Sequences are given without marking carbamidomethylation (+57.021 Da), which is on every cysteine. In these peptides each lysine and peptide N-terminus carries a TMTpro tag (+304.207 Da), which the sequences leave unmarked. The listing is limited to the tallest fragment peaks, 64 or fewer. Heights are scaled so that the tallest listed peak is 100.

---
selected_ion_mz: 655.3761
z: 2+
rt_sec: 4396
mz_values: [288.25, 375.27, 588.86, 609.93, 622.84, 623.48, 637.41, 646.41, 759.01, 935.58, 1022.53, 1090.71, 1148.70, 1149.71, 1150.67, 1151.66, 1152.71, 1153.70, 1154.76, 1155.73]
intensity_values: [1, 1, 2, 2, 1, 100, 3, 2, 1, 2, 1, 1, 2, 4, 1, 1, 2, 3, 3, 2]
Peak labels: b(6) at 935.58, y(3) at 375.27, b(7) at 1022.53, y(2) at 288.25
Best candidate: AM(ox)AVLESLR
ID confidence: 90%
Also possible: none found
Precursor mass error: -1.5 ppm
Bond coverage: 2 of 8
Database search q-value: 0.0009
Protein's organism: Homo sapiens
Observed mass: 1308.738 Da
Order not fixed by the main ion series: A1-E6, L8-R9

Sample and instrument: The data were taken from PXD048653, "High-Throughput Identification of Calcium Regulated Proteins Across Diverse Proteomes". Sample organism: Homo sapiens. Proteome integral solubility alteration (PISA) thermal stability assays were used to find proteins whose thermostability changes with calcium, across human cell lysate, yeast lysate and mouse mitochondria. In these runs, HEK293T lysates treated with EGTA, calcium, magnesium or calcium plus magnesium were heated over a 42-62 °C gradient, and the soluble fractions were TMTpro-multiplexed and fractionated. Sample details: strain: HEK293T; material: cell lysate, soluble fraction after heating; treatment: thermal gradient 42-62 °C (PISA); fraction: 2. Protein cleavage by trypsin. Instrument: Orbitrap Eclipse, CID. Expect fragment mass errors of up to 0.5 m/z.